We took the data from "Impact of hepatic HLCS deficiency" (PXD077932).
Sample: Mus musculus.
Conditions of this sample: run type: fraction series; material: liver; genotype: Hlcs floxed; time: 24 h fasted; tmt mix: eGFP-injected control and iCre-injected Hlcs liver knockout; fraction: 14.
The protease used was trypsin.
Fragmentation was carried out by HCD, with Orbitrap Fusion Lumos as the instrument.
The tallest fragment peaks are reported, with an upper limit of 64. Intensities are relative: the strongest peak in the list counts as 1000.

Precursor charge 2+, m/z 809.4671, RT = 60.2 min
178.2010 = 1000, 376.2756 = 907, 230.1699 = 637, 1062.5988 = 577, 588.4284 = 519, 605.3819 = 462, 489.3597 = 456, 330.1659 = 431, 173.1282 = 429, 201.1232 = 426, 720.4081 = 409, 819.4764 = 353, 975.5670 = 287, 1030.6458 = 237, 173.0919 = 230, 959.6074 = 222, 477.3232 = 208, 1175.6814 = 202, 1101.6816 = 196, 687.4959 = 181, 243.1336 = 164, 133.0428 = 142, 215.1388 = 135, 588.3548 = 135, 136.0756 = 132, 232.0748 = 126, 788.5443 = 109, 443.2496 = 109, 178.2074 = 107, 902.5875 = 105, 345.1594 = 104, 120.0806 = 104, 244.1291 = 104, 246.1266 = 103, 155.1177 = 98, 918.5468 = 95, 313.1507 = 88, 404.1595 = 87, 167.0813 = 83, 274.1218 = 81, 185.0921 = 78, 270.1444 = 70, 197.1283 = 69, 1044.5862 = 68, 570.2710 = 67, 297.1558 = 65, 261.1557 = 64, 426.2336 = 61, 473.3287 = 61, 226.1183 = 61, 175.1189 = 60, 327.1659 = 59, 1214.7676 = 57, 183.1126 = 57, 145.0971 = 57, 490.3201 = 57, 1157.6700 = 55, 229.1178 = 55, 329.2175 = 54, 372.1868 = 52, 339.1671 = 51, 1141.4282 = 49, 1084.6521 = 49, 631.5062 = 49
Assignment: TVELLSGVVDQTK[TMT6plex]
Confidence: near certain
PTMs: a TMT 6/10/11-plex tag on K13; Mass error: +0.5 ppm; Cleavages seen: 11 of 12; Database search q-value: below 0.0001; Species: Mus musculus; Order not shown by the fragments: T1-V2
Ions assigned: 376.2756 = y1, 477.3232 = y2, 605.3819 = y3, 720.4081 = y4, 819.4764 = y5, 918.5468 = y6, 975.5670 = y7, 1062.5988 = y8, 1175.6814 = y9, 201.1232 = b2, 330.1659 = b3, 443.2496 = b4, 1044.5862 = y8-H2O, 1157.6700 = y9-H2O, 183.1126 = b2-H2O, 173.1282 = a2, 215.1388 = internal EL-CO, 226.1183 = internal SGV-H2O, 229.1178 = internal VE, 243.1336 = internal EL, 244.1291 = internal SGV, 230.1699 = intact tag